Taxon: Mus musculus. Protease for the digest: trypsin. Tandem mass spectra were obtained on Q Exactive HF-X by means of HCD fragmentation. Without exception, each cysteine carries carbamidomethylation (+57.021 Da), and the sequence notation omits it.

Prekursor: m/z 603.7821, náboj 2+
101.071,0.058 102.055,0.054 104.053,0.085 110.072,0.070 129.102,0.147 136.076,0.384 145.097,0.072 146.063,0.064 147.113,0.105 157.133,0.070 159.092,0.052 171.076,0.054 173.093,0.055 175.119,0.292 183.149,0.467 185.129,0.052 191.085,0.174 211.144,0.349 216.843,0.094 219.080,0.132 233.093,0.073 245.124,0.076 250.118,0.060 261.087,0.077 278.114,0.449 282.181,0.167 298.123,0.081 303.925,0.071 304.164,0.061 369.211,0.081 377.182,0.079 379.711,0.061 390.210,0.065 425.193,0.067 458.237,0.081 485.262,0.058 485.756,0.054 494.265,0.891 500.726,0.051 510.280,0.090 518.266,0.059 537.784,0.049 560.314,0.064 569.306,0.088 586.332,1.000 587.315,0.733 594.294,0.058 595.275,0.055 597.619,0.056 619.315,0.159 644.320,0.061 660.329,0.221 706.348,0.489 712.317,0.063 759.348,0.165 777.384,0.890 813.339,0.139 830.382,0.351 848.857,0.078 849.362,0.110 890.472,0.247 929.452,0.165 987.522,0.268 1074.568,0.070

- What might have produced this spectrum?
  1) YNVADCSHLK (confidence 99%)

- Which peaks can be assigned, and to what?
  {"278.114": "b2", "136.076": "immonium Y", "830.382": "y7", "929.452": "y8", "759.348": "y6", "129.102": "y1-18", "147.113": "y1", "377.182": "b3", "261.087": "b2-17", "110.072": "immonium H", "644.320": "y5", "250.118": "a2", "595.275": "prec-17^2"}
Another precursor seems to contribute: MSPLASTQSQR, 2+, precursor 603.30. Ions: y1 175.119, b2 219.080, y3 390.210, y4 518.266, y5 619.315, y6 706.348, y7 777.384, y8 890.472, y9 987.522